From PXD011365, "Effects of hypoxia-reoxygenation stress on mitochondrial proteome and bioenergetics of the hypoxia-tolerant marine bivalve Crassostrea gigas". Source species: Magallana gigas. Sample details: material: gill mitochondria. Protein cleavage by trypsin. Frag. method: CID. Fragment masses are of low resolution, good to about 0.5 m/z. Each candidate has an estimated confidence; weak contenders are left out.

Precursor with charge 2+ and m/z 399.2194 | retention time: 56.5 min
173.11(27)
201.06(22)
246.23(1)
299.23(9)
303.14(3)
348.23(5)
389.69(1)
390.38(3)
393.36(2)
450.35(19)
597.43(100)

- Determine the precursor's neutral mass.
  Evaluating 2 × (m/z − 1.00728) gives 796.424 Da.

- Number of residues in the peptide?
  7 residues.

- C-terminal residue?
  Arginine (R).

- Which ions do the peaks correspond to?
  y2 +AR (246.23), y3 +F (393.36), y4 +G (450.35), y5 +F (597.43), y5^2 (299.23), b2 +SL (201.06), b3 +F (348.23), a2 (173.11), precursor-H2O^2 (390.38)

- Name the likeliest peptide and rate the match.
  SLFGFAR - 0.99

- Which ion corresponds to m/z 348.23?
  That's b3 at m/z 348.23, in other words the first 3 residues (SLF), charge 1+.

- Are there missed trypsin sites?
  It has none.